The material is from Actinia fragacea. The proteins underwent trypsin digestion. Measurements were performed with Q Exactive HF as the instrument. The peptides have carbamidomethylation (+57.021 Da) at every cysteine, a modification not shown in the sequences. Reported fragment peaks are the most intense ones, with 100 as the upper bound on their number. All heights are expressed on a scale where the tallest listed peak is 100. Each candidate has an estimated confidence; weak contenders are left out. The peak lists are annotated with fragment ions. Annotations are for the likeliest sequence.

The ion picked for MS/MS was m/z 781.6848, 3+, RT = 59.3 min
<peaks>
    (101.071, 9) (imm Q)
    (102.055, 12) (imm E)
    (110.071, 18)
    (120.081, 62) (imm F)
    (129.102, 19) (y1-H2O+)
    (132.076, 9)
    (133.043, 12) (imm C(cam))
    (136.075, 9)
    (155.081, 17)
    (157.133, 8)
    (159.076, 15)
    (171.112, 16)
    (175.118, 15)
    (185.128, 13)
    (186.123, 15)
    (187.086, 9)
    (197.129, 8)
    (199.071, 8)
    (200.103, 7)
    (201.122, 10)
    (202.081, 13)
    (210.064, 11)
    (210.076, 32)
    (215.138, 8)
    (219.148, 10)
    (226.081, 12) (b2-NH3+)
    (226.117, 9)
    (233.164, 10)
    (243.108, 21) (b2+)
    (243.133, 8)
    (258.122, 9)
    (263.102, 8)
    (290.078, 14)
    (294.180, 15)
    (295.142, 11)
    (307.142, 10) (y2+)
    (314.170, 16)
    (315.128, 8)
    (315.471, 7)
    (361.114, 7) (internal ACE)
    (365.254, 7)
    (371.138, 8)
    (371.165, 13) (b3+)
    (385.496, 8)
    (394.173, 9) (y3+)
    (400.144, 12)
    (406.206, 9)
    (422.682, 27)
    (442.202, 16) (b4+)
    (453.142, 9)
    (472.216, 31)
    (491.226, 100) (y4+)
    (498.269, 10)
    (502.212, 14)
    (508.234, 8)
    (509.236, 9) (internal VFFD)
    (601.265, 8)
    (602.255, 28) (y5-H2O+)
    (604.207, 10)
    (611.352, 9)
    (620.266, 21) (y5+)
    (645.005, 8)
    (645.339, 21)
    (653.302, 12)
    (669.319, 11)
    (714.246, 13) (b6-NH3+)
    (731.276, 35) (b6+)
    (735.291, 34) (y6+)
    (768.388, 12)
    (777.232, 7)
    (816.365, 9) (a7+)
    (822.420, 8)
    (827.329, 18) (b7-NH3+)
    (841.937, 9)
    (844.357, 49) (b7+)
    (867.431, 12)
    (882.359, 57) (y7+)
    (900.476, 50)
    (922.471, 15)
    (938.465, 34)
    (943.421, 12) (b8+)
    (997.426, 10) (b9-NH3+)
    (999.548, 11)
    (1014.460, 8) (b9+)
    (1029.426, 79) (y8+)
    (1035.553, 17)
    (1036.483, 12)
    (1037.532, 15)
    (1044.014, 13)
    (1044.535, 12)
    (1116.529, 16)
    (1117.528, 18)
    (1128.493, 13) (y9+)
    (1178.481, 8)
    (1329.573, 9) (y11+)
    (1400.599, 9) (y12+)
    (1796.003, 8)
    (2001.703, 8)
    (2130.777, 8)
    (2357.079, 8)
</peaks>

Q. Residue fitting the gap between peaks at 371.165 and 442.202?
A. The gap comes to 71.037. The residue that fits is alanine (A), residue mass 71.037.

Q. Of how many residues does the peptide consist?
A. It contains 20 residues.

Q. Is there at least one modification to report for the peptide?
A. None to report.

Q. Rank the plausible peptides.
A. NQQACEIVASNVFFDEPSCK - 99%

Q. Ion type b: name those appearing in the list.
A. b2, b3, b4, b6, b7, b8 and b9.

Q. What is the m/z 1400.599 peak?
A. The signal at m/z 1400.599 corresponds to y12+, namely the last 12 residues (ASNVFFDEPSCK), charge 1+.

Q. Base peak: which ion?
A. Peak m/z 491.226 -> y4+: the last 4 residues (PSCK), charge 1+.